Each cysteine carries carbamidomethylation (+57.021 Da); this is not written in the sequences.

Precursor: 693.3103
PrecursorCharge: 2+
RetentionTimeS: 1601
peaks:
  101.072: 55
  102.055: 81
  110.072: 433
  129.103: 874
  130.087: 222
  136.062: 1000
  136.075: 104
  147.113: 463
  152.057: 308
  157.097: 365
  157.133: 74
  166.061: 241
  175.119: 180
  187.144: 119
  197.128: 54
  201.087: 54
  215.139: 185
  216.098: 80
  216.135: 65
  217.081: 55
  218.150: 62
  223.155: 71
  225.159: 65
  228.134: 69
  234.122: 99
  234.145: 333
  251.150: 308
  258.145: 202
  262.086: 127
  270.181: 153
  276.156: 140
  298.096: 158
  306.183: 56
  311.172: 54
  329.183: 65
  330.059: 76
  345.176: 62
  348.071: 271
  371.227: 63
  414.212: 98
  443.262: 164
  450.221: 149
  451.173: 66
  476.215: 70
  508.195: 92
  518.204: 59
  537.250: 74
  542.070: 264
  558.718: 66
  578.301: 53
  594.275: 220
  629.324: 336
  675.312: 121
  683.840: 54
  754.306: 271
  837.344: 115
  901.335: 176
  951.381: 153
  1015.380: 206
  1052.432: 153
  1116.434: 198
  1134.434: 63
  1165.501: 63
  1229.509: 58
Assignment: GVLTNM(ox)CGSSESK
Reliability: 99%
Modifications: oxidation on M6 | Calculated monoisotopic mass: 1384.5963 Da | Error: +7.1 ppm | Intensity explained: 45% | Backbone bonds with an ion: 10 of 12 | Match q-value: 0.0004 | Order taken from the database: G1-V2, S10-E11
What each peak is: y1 147.113 | y2 234.145 | y4 450.221 | y5 537.250 | y6 594.275 | y7 754.306 | y8 901.335 | y8(2+) 451.173 | y9 1015.380 | y9(2+) 508.195 | y10 1116.434 | y10(2+) 558.718 | y11 1229.509 | b2 157.097 | b3 270.181 | b4 371.227 | y1-NH3 130.087 | y2-H2O 216.135 | y3-H2O 345.176 | y8-CH4SO 837.344 | y9-CH4SO 951.381 | y10-CH4SO 1052.432 | a2 129.103 | internal LTN-H2O 311.172 | internal LTN 329.183 | internal LTNM(ox) 476.215 | E immonium 102.055

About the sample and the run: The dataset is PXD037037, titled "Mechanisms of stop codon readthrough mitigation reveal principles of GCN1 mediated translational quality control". Organisms in this study: Caenorhabditis elegans and Homo sapiens. Digest: trypsin. Setup: Q Exactive HF, HCD.